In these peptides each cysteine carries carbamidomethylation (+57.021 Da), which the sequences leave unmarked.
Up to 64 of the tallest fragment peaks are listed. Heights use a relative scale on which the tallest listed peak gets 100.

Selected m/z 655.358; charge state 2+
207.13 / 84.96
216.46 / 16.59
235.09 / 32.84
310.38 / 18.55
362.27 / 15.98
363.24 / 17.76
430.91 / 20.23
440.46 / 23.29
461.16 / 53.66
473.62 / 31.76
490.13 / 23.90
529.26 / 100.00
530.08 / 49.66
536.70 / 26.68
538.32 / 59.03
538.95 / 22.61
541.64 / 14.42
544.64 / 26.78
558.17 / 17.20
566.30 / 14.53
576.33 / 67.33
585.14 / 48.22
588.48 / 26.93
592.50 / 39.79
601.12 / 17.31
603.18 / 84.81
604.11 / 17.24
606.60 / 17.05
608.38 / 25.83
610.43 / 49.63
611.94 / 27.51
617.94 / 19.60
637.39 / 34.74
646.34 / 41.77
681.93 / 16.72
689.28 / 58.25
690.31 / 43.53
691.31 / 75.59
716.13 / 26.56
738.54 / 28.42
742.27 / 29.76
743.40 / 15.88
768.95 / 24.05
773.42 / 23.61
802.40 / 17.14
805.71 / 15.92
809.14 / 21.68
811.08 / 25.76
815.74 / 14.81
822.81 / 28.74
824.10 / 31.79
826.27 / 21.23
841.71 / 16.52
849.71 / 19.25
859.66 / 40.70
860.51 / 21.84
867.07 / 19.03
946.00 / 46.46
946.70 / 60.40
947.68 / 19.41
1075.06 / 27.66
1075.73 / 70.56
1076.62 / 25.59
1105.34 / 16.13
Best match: SFESGLLDVSKK (confidence 99%)
Modified residues: none | Elemental formula: C58H96N14O20 | Share of listed intensity explained: 34% | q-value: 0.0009
What each peak is:
207.13 → a2
235.09 → b2
362.27 → y3
461.16 → y4
490.13 → b5-H2O
538.32 → y10²⁺
576.33 → y5
611.94 → y11²⁺
646.34 → precursor-H2O²⁺
689.28 → y6
802.40 → y7
859.66 → y8
860.51 → y8 iso1
946.70 → y9
947.68 → y9 iso1
1075.73 → y10
1076.62 → y10 iso1

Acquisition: Sampled organism(s): Lactiplantibacillus plantarum WCFS1. The sample: strain: WCFS1; material: culture supernatant proteins; medium: chemically defined medium; extract: TCA precipitation, SDS-PAGE gel slices; genotype: lgt deletion mutant; fraction: gel slice 5. Peptides were produced with trypsin as the protease. Setup: LTQ Orbitrap, CID. Low-resolution MS/MS; allow 0.5 m/z on fragment masses.